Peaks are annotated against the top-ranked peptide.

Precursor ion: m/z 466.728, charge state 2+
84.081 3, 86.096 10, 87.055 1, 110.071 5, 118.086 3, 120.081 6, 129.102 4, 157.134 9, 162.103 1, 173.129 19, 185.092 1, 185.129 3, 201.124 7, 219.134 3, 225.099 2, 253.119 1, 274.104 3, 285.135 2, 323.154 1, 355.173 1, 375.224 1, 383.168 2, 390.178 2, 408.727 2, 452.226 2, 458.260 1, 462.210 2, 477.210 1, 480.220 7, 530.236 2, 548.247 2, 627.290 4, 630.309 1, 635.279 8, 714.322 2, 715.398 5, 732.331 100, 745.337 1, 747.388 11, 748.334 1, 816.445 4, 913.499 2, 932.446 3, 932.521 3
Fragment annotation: y2 +FS at 253.119; y3 +H at 390.178; y4 +S at 477.210; y5 +A at 548.247; y6 +S at 635.279; y7 +P at 732.331; b2 +SL at 201.124; y5-H2O at 530.236; y7-H2O at 714.322; a2 at 173.129; precursor at 932.446; int(PS) at 185.092; int(SH) at 225.099; int(HF) at 285.135; int(SASH) at 383.168; int(PSASH) at 480.220; int(PSASHF) at 627.290; immonium L/I at 86.096; immonium H at 110.071; immonium F at 120.081
Shortlist: {"SLPSASHFS": 0.99}
Modified residues: none; Molecular formula: C41H61N11O14; Theoretical neutral mass: 931.4399 Da; Backbone bonds with an ion: 6 of 8; Protein: Protein PRRC2C (PRRC2C, Q9Y520); Observed mass: 931.441 Da; Order taken from the database: S1-L2, F8-S9

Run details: Sampled organism(s): Homo sapiens. Sample conditions: run type: fraction series; strain: SK-N-MC expressing HLA-A*02:01; material: cells; health: Ewing sarcoma; treatment: untreated; extract: HLA class I peptides (bb7.2 immunoprecipitation); fraction: 4. The samples were not digested with a protease. Acquired on Orbitrap Fusion.